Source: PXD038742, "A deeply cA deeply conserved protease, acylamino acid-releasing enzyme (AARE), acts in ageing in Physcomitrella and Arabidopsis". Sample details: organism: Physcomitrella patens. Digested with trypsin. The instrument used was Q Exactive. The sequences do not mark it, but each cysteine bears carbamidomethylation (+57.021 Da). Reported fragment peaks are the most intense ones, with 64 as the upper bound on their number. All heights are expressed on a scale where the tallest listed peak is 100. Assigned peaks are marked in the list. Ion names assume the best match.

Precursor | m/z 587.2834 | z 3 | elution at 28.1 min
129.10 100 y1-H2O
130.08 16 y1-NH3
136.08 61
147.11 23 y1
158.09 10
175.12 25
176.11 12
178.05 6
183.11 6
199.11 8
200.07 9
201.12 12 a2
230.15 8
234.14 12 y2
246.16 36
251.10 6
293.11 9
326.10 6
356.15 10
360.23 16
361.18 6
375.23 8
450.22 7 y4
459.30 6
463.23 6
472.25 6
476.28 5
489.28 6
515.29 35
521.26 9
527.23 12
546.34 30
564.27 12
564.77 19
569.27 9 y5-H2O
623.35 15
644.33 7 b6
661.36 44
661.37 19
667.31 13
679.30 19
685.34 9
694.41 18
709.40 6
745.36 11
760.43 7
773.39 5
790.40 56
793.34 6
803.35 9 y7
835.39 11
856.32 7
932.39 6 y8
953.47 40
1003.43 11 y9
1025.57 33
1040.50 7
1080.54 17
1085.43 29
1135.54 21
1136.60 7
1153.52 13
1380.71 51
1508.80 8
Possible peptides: {"LDTAKDIAEESHSESK": 0.90}
Mods: none; Precursor error: +0.7 ppm; Bond coverage: 7 of 15; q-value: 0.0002; From protein: Coatomer subunit beta' (LOC112291823, A0A2K1JGV2); Observed mass: 1758.828 Da; Stretches of unproven order: L1-D6, E10-H12, S13-E14